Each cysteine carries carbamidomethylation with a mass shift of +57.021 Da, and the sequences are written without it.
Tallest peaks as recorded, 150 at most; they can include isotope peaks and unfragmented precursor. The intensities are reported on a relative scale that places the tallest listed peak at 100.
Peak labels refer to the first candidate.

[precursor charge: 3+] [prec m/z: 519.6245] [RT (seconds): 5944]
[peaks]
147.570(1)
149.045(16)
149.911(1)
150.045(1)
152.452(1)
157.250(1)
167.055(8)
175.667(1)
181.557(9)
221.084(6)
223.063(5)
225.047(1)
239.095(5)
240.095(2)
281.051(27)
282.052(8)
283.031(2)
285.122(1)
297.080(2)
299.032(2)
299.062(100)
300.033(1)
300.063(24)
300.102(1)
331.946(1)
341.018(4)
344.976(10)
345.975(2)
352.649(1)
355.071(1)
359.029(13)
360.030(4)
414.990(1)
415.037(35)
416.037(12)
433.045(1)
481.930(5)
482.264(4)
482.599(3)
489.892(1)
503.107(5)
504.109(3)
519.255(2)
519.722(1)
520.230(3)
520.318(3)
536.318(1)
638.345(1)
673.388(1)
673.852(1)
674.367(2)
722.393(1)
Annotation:
mz,ion
536.32,y4
673.39,y5
673.85,y12++
722.39,y13++
481.93,y13+++
638.35,b7
482.26,y13+++ iso1
482.60,y13+++ iso2
Candidates, best first:
1) LPAADVAVFHTFLR (high)
Modifications: none; Molecular formula: C74H113N19O18; Precursor mass error: +0.4 ppm; Share of listed intensity explained: 5%; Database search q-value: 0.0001; Protein match: Telomerase protein component 1 (Tep1, P97499); Position in protein: 1607-1620; Taxon: Mus musculus

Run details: The biological source of the sample is Mus musculus. Sample conditions: strain: immortalized bone-marrow-derived macrophages (iBMDM); material: cells; genotype: wild type; treatment: Pam3CSK4 priming then transfected Kdo2-lipid A (double stimulation); time: 6 h priming then 24 h transfection. Proteins were digested with trypsin. Which instrument and fragmentation? LTQ Orbitrap Elite and HCD.